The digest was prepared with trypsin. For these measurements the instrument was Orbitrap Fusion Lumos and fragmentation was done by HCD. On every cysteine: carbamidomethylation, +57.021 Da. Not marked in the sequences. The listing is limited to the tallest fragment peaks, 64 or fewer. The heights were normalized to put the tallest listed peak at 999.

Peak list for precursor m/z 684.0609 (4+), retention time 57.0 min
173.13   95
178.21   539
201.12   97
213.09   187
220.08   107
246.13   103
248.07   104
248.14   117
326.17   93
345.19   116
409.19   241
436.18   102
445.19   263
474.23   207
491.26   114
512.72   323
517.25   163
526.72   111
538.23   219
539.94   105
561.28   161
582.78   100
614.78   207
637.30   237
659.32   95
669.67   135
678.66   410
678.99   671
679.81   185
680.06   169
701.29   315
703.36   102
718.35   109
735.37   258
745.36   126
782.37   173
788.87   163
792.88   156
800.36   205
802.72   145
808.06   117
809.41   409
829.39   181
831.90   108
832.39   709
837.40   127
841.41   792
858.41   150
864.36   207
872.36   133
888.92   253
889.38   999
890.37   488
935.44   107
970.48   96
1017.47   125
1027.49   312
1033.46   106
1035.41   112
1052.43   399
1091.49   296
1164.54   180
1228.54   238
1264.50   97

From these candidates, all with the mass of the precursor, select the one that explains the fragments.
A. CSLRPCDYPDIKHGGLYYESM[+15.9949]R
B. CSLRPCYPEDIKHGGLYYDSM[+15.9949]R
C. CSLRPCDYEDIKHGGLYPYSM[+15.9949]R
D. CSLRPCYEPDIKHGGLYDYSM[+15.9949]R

A fits best. b and y ion matches: 21 for A, 5 for B, 11 for C and 5 for D.

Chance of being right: 99%
Ions assigned:
ion	m/z
b7	889.38
y14²⁺	841.41
y14-H2O²⁺	832.39
y14-CH4SO²⁺	809.41
b8	1052.43
y5	701.29
y9-CH4SO	1027.49
y9	1091.49
b7²⁺	445.19
y12²⁺	735.37
y3	409.19
y10	1228.54
y5-CH4SO	637.30
y4	538.23
y4-CH4SO	474.23
y10²⁺	614.78
y6	864.36
y6-CH4SO	800.36
internal PD	213.09
p-NH3⁴⁺	679.81
y20³⁺	829.39
y10-CH4SO	1164.54
b4	517.25
y14³⁺	561.28
y13²⁺	792.88
y21³⁺	858.41
b7-NH3	872.36
b8-NH3	1035.41
b8²⁺	526.72
a2	220.08
b16²⁺	935.44
b2	248.07
b7-H2O²⁺	436.18
y10-CH4SO²⁺	582.78
internal SL	201.12
b10	1264.50
internal SL-CO	173.13
internal PDI	326.17